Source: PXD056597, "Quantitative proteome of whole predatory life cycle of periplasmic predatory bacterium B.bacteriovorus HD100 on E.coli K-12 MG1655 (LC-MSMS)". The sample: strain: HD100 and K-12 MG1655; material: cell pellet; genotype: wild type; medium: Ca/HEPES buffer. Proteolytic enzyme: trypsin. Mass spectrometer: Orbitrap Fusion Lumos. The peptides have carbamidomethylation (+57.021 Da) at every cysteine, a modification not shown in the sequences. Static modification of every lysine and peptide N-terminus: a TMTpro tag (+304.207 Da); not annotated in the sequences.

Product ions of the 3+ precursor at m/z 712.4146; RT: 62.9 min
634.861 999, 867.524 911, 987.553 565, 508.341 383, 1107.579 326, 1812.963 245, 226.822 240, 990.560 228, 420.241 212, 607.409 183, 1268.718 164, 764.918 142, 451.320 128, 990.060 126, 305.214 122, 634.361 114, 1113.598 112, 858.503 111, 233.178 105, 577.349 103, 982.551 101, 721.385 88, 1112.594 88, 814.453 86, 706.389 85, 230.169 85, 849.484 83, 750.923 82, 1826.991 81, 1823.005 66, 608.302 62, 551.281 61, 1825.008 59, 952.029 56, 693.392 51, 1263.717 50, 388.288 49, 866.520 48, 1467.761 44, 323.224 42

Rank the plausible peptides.
DMGLKDPYVGK (very high)

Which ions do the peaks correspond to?
whole tag: 305.21
b1: 420.24
y1: 451.32
y2: 508.34
b2: 551.28
b5^2: 577.35
y3: 607.41
b3: 608.30
b6^2: 634.86
a4: 693.39
b4: 721.39
b8^2: 764.92
b9^2: 814.45
y10^2: 858.50
y5: 867.52
y6: 982.55
b6: 1268.72

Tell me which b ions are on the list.
b1, b2, b3, b4, b5, b6, b8 and b9.

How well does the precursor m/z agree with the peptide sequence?
theoretical_mz=712.4165; error=-2.7 ppm.